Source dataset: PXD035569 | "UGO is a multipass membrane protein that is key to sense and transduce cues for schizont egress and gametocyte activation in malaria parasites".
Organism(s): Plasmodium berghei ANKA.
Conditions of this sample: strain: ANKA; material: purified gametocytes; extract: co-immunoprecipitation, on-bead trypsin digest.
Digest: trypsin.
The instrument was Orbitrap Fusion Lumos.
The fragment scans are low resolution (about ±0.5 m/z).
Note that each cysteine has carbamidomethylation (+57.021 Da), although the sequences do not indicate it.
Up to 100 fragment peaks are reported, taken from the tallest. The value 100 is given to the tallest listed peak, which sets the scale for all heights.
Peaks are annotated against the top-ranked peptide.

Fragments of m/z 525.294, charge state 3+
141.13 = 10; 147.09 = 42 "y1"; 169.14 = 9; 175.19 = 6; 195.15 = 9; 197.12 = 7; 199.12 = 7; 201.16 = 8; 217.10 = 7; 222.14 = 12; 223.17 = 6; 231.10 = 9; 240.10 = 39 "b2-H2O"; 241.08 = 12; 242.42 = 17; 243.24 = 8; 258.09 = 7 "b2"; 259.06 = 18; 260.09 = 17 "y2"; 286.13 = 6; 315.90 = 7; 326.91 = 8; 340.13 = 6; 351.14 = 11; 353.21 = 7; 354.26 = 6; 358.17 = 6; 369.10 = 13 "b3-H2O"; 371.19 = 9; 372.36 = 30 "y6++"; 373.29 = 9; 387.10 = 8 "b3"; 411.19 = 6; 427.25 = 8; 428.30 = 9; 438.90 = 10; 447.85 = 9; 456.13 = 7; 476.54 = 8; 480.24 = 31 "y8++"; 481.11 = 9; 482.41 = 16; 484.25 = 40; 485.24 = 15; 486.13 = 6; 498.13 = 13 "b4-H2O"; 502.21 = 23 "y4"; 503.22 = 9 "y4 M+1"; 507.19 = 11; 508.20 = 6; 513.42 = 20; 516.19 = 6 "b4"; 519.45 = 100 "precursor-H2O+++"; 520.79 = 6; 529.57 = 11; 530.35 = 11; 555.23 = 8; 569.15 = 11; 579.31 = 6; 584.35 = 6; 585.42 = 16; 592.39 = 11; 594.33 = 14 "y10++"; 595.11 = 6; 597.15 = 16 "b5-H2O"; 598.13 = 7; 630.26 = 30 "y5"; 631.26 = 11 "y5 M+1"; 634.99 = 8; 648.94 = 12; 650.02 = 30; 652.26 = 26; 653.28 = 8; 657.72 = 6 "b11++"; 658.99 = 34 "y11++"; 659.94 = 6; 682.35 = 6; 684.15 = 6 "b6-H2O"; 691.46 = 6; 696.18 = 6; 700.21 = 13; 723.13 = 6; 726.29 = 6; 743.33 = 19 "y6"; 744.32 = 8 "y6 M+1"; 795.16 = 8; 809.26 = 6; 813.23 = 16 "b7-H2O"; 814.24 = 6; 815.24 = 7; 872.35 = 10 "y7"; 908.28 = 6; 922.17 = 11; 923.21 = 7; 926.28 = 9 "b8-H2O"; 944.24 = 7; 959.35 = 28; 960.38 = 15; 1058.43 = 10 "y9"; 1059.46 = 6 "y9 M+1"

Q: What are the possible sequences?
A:
* EKEEVSELKELLK - very high

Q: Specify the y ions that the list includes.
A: y1, y2, y4, y5, y6, y7, y8, y9, y10 and y11.

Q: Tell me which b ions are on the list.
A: b2, b3, b4 and b11.

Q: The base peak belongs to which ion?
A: It is precursor-H2O+++ at m/z 519.45: the whole peptide after loss of water.